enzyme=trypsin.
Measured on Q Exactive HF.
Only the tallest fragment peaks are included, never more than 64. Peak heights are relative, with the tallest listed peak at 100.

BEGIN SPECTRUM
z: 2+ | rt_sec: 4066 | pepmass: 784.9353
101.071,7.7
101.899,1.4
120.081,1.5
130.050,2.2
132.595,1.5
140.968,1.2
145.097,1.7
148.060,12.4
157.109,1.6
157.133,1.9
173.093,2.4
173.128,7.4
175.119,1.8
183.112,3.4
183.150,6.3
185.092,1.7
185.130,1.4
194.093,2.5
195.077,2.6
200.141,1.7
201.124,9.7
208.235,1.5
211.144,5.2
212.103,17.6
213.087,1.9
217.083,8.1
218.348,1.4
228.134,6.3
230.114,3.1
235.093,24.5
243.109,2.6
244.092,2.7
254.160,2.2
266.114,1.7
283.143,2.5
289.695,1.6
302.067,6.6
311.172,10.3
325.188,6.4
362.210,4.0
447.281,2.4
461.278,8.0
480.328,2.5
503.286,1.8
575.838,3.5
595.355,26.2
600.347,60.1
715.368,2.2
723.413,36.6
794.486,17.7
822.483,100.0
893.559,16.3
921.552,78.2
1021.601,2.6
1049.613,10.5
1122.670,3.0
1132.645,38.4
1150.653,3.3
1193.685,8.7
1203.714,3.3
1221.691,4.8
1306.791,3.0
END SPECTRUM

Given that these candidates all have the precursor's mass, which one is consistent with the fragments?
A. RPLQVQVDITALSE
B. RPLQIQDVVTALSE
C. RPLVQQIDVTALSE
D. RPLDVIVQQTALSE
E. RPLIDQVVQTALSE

E.

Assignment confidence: 99%
Assigned peaks: 148.060 [y1], 235.093 [y2], 254.160 [b2], 480.328 [b4], 595.355 [b5], 723.413 [b6], 822.483 [b7], 921.552 [b8], 461.278 [b8²⁺], 1049.613 [b9], 1150.653 [b10], 575.838 [b10²⁺], 1221.691 [b11], 130.050 [y1-H2O], 217.083 [y2-H2O], 1132.645 [b10-H2O], 794.486 [a7], 893.559 [a8], 145.097 [int TA-CO], 157.133 [int AL-CO], 173.093 [int TA], 173.128 [int LS-CO], 183.112 [int LS-H2O], 183.150 [int PL-CO], 185.130 [int AL], 200.141 [int QV-CO], 201.124 [int LS], 211.144 [int PL], 212.103 [int QT-H2O], 228.134 [int QV], 230.114 [int QT], 244.092 [int DQ], 101.071 [Imm-Q]